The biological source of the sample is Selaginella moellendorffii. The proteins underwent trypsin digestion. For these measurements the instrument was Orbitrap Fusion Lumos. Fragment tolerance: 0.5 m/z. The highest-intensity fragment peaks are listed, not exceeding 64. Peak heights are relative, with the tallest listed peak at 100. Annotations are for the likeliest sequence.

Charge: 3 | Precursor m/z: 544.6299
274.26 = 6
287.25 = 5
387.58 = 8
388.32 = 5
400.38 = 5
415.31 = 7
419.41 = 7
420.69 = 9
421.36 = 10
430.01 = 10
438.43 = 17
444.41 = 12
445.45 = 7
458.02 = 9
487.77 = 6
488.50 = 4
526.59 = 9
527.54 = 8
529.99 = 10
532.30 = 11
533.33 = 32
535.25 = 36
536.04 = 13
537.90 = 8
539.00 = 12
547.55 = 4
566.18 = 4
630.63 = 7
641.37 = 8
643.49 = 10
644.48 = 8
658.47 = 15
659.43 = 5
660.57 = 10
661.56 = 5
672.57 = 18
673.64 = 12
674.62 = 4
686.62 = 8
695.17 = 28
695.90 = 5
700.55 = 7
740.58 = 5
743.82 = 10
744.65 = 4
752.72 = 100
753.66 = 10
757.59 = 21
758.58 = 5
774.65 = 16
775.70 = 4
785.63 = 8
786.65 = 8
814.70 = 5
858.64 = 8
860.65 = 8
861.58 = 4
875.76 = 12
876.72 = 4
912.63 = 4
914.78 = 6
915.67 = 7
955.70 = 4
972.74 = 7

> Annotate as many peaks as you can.
y3 +RPK: 400.38
y4 +F: 547.55
y5 +L: 660.57
y6 +N: 774.65
y7 +T: 875.76
y7++: 438.43
y10++ +GVV: 566.18
y11++ +E: 630.63
y13++ +DE: 752.72
b6: 658.47
b8++ +VT: 430.01
b9 +N: 972.74
b6-NH3: 641.37
y12++ or b12++: 695.17
b13++ or y13-H2O++: 743.82
b7 or y6-NH3: 757.59
precursor-H2O+++: 539.00
b6 isotope: 659.43
y5 isotope: 661.56
y6 isotope: 775.70
y7 isotope: 876.72

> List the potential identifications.
KDEEGVVTNLFRPK (confident)

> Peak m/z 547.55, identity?
m/z 547.55 is identified as y4, representing the last 4 residues (FRPK), charge 1+.

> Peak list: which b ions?
b6, b8 and b9.

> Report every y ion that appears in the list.
y3, y4, y5, y6, y7, y10, y11 and y13.

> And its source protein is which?
Ferredoxin--NADP reductase, chloroplastic (SELMODRAFT_272335, D8TDR8), residues 81 to 94.